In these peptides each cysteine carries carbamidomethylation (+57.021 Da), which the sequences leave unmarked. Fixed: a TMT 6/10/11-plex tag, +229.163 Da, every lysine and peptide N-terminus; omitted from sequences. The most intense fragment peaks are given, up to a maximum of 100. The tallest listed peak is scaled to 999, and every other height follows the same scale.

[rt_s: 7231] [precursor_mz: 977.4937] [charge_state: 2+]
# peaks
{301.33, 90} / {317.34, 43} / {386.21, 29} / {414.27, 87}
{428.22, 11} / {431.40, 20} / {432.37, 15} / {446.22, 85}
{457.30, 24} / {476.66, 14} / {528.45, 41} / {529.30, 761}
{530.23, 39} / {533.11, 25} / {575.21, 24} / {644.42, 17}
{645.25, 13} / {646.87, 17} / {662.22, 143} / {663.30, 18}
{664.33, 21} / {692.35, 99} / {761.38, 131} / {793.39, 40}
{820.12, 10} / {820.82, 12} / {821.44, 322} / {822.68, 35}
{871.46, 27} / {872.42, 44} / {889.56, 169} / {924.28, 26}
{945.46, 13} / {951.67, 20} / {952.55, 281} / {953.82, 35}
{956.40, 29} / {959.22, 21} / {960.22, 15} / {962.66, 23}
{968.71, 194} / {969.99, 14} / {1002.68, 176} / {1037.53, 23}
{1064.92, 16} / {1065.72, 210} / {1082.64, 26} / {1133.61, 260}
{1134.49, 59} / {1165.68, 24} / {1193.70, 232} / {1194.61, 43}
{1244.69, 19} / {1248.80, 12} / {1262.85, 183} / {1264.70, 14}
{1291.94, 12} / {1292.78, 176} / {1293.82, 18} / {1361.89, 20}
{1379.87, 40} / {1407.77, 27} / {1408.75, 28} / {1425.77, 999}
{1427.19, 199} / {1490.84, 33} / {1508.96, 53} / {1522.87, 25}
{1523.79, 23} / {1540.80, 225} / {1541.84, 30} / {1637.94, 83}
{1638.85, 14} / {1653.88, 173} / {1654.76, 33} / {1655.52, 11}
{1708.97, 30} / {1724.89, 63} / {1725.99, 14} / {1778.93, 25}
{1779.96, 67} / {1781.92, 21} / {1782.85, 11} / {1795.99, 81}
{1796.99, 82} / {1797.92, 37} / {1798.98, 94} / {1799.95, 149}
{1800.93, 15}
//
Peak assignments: 317.34 (y3), 446.22 (y4), 575.21 (y5), 662.22 (y6), 761.38 (y7), 889.56 (y8), 1002.68 (y9), 1133.61 (y10), 1262.85 (y11), 1425.77 (y12), 1540.80 (y13), 1653.88 (y14), 301.33 (b1), 414.27 (b2), 529.30 (b3), 692.35 (b4), 821.44 (b5), 952.55 (b6), 1065.72 (b7), 1193.70 (b8), 1292.78 (b9), 1379.87 (b10), 1508.96 (b11), 1637.94 (b12), 1708.97 (b13), 1779.96 (b14), 871.46 (y8-H2O), 872.42 (y8-NH3), 1407.77 (y12-H2O), 1408.75 (y12-NH3), 1522.87 (y13-H2O), 1490.84 (b11-H2O), 386.21 (a2), 793.39 (a5), 1165.68 (a8), 968.71 (precursor-H2O 2+), 530.23 (b3 isotope), 663.30 (y6 isotope), 1134.49 (y10 isotope), 1194.61 (b8 isotope), 1293.82 (b9 isotope), 1541.84 (y13 isotope), 1638.85 (b12 isotope), 1654.76 (y14 isotope)
First choice: ALDYEMLQVSEEAAR (secure)
Formula: C81[13C]4H137N20[15N]O29S; Calculated mass: 1952.9716 Da; Intensity explained: 80%; Protein: Ribonuclease TUDOR 1 (PAPYR_394, A0ABQ8UVL2); Location: 449-463; Species: Paratrimastix pyriformis; Order taken from the database: none

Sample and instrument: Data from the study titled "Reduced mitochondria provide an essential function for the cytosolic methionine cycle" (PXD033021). Taxon: Paratrimastix pyriformis. Sample details: material: cells; tmt channels: differential centrifugation subcellular fractions (LOPIT). The protein sample was treated with trypsin for digestion. The instrument was Orbitrap Fusion, and the fragmentation method was CID. Fragments were measured at unit resolution, so match them within 0.5 m/z.